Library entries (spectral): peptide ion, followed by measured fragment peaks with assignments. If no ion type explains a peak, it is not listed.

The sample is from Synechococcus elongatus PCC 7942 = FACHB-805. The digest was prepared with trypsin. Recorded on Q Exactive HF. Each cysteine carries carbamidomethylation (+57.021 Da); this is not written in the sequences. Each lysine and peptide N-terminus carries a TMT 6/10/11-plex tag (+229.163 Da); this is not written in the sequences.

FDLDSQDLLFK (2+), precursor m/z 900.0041
(120.081 14%) [F immonium] (230.170 100%) [cleaved tag] (349.244 6%) [a1] (376.276 43%) [y1] (377.239 10%) [b1]
(492.266 27%) [b2] (523.344 15%) [y2] (605.349 4%) [b3] (636.429 8%) [y3] (720.377 20%) [b4]
(749.512 10%) [y4] (864.540 4%) [y5] (1050.494 17%) [b7] (1079.631 5%) [y7] (1163.578 8%) [b8]
Estimated probability: 99%

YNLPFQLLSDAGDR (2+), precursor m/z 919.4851
(112.087 7%) [R-NH3 immonium] (120.081 12%) [F immonium] (136.076 15%) [Y immonium] (158.093 10%) [y1-NH3] (173.129 4%) [internal LS-CO]
(175.119 51%) [y1] (201.124 5%) [internal LS] (217.134 5%) [internal PF-CO] (230.170 100%) [cleaved tag] (244.093 6%) [internal DAG]
(245.129 5%) [internal PF] (273.119 4%) [y2-NH3] (330.141 5%) [y3-NH3] (365.239 14%) [a1] (373.187 17%) [internal PFQ]
(393.234 22%) [b1] (418.204 57%) [y4] (479.282 13%) [a2] (486.271 6%) [internal LPFQ] (507.277 56%) [b2]
(592.366 23%) [a3] (620.361 26%) [b3] (733.347 4%) [y7] (846.430 4%) [y8] (864.482 5%) [b5]
(992.541 8%) [b6] (1105.626 4%) [b7] (1218.612 19%) [y11] (1219.615 19%) [y11+i]
Estimated probability: 99%